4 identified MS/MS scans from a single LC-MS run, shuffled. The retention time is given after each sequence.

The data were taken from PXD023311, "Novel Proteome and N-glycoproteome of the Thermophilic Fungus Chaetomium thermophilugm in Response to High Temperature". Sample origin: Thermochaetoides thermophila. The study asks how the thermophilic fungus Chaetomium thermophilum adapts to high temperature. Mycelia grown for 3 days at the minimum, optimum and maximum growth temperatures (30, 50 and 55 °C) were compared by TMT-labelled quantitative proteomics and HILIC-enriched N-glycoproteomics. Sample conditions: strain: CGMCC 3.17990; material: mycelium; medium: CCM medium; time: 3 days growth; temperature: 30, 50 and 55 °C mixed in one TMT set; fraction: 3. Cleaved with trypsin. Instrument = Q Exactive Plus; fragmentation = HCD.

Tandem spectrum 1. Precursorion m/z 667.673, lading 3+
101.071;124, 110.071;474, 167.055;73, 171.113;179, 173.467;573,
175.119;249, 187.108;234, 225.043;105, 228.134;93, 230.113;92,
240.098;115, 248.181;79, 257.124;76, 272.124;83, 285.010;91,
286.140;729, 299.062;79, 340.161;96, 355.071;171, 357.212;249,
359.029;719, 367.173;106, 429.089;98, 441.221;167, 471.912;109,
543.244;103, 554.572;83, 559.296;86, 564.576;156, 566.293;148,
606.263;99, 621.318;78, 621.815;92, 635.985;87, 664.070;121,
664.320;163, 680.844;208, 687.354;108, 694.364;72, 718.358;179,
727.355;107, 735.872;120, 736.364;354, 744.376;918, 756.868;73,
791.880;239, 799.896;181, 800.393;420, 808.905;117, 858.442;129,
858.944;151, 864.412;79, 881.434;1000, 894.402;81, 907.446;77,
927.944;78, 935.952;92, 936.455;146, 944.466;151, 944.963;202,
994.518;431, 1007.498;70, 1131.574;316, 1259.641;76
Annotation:
  175.119 y1+ +R
  559.296 y4+ +QQQ
  687.354 y5+ +Q
  744.376 y6+ +G
  881.434 y7+ +H
  441.221 y7++
  994.518 y8+ +L
  1131.574 y9+ +H
  566.293 y9++
  1259.641 y10+ +Q
  680.844 y11++ +T
  808.905 y13++ +QQ
  858.442 y14++ +V
  944.466 y16++ +GD
  171.113 b2+ +LG
  286.140 b3+ +D
  1007.498 b9+
  727.355 y6-NH3+
  864.412 y7-NH3+
  621.815 y10-NH3++
  735.872 y12-H2O++
  736.364 y12-NH3++
  799.896 y13-H2O++
  800.393 y13-NH3++
  907.446 y15-NH3++
  935.952 y16-NH3++
  228.134 VQ internal
  230.113 QT internal
  257.124 QQ internal
  272.124 GDV internal
  367.173 TQH internal
  101.071 immonium Q
  110.071 immonium H
  858.944 y14++ 13C
  936.455 y16-NH3++ 13C
  944.963 y16++ 13C
Best hit: LGDVQQTQHLHGQQQQR
Reliability: very strong, 99%
Retention time: 9.1 min

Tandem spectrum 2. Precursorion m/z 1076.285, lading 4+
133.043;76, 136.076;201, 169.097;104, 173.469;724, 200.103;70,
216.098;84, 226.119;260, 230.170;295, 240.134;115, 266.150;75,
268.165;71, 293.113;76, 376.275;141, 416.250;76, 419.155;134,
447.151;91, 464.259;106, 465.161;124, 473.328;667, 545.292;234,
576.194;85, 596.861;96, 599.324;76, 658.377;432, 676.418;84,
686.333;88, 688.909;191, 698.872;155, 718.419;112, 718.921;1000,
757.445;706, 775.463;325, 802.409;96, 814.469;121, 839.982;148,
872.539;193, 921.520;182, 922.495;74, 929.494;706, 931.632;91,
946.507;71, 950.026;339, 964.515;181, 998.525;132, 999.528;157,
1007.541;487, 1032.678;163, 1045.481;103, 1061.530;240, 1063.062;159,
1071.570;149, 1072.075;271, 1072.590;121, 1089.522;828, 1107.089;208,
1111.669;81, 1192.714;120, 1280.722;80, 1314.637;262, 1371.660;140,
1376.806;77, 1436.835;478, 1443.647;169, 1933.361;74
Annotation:
  376.275 y1+ +K[+229.1629]
  473.328 y2+ +P
  931.632 y4+ +TK[+229.1629]
  1032.678 y5+ +T
  1192.714 y6+ +C[+57.0215]
  596.861 y6++
  1436.835 y8+ +PF
  718.921 y8++
  775.463 y9++ +L
  839.982 y10++ +E
  921.520 y11++ +Y
  950.026 y12++ +G
  1007.541 y13++ +N[+0.9840]
  1071.570 y14++ +Q
  1107.089 y15++ +A
  416.250 b1+ +[+229.1629]-W
  545.292 b2+ +E
  658.377 b3+ +L
  757.445 b4+ +V
  814.469 b5+ +G
  929.494 b6+ +D
  1089.522 b7+ +C[+57.0215]
  1314.637 b9+ +PQ
  1371.660 b10+ +G
  1063.062 y14-NH3++
  1061.530 a7+
  200.103 AQ internal
  216.098 TN internal
  226.119 PQ internal
  293.113 YE internal
  465.161 N[+0.9840]GYE internal
  964.515 PFC[+57.0215]TTK[+229.1629] internal
  133.043 immonium C(cam)
  136.076 immonium Y
  230.170 intact tag
  1072.075 y14++ 13C
Best hit: [+229.1629]-WELVGDC[+57.0215]PQGTEC[+57.0215]TNLAQN[+0.9840]GYELPFC[+57.0215]TTK[+229.1629]PK[+229.1629]
Reliability: very strong, 98%
Retention time: 32.4 min

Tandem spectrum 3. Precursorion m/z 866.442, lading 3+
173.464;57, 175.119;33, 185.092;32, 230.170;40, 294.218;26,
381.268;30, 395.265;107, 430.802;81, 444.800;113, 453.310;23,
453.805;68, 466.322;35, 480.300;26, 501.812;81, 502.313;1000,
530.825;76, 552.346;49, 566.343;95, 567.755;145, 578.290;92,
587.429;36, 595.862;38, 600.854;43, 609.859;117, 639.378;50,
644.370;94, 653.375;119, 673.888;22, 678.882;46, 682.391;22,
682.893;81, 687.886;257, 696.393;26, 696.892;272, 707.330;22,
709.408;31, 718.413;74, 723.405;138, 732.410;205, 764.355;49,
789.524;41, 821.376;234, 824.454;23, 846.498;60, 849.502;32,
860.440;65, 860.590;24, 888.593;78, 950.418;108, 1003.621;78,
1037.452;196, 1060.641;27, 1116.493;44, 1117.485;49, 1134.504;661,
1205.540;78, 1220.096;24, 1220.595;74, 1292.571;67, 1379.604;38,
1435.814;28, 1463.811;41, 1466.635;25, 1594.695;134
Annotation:
  175.119 y1+ +R
  578.290 y5+
  707.330 y6+ +E
  764.355 y7+ +G
  821.376 y8+ +G
  950.418 y9+ +E
  1037.452 y10+ +S
  1134.504 y11+ +P
  567.755 y11++
  1205.540 y12+ +A
  1292.571 y13+ +S
  1379.604 y14+ +S
  1466.635 y15+ +S
  1594.695 y17+ +GA
  587.429 b1+ +[+229.1629]-K[+229.1629]
  294.218 b1++
  789.524 b3+ +TT
  395.265 b3++
  888.593 b4+ +V
  444.800 b4++
  1003.621 b5+ +N[+0.9840]
  502.313 b5++
  1060.641 b6+ +G
  530.825 b6++
  566.343 b7++ +A
  609.859 b8++ +S
  653.375 b9++ +S
  696.892 b10++ +S
  1463.811 b11+ +A
  732.410 b11++
  824.454 b13++ +PS
  1116.493 y11-H2O+
  1117.485 y11-NH3+
  600.854 b8-H2O++
  644.370 b9-H2O++
  687.886 b10-H2O++
  723.405 b11-H2O++
  1435.814 a11+
  860.440 precursor-H2O+++
  185.092 PS internal
  230.170 intact tag
Best hit: [+229.1629]-K[+229.1629]TTVN[+0.9840]GASSSAPSEGGESTQSR
Reliability: very strong, 99%
Retention time: 13.0 min

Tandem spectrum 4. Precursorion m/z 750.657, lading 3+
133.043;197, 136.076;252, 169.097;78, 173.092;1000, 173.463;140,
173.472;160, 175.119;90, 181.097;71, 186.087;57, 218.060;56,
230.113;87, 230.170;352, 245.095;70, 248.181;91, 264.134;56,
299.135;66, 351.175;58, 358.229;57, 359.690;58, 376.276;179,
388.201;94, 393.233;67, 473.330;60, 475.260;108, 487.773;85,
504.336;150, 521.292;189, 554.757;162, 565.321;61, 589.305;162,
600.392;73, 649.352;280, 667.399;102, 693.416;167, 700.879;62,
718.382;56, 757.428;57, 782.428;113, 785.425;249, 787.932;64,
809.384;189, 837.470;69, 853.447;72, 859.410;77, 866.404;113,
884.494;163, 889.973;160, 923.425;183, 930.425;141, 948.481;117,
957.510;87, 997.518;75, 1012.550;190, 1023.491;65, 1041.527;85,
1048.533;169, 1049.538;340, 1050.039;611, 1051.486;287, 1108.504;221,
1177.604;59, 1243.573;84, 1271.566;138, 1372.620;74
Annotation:
  173.092 y2+ +PG
  393.233 b1+ +[+229.1629]-Y
  521.292 b2+ +Q
  649.352 b3+ +Q
  809.384 b4+ +C[+57.0215]
  866.404 b5+ +G
  923.425 b6+ +G
  1051.486 b7+ +Q
  1108.504 b8+ +G
  1271.566 b9+ +Y
  1372.620 b10+ +T
  1023.491 a7+
  1243.573 a9+
  133.043 immonium C(cam)
  136.076 immonium Y
  230.170 intact tag
Best hit: [+229.1629]-YQQC[+57.0215]GGQGYTGC[+57.0215]TQC[+57.0215]VPG
Reliability: very strong, 99%
Retention time: 21.0 min